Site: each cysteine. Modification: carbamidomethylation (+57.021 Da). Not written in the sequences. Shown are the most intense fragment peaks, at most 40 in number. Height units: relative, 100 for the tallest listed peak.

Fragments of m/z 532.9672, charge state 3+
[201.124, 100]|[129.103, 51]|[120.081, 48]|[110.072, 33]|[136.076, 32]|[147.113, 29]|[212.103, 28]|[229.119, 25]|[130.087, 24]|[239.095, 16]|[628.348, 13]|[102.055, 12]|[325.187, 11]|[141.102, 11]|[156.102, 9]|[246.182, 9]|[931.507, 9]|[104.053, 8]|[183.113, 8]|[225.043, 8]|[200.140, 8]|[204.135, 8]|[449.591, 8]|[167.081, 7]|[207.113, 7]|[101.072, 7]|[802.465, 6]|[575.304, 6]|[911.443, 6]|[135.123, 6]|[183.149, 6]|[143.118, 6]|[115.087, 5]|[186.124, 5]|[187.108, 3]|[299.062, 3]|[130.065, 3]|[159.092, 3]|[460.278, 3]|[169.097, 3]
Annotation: 147.11 [y1 +K]; 246.18 [y2 +V]; 460.28 [y4 +DV]; 575.30 [y5 +D]; 802.47 [y7 +KV]; 931.51 [y8 +E]; 628.35 [y11 2+ +PNI]; 229.12 [b2 +DI]; 129.10 [y1-H2O]; 130.09 [y1-NH3]; 201.12 [a2]; 325.19 [int IPN]; 102.06 [imm E]
Interpretation: DIIPNIEKVDDVVK (99%)
Modified residues: none
Monoisotopic mass: 1595.8770 Da
Explained intensity: 50%
Bonds covered: 8 of 13
Protein match: Small ribosomal subunit protein uS15m (Mrps15, Q9DC71)
Position in protein: 78-91

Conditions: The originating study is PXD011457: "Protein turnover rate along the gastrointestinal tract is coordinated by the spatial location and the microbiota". Sample from Mus musculus. The peptides come from proteins digested with trypsin. Tandem mass spectra were obtained by HCD.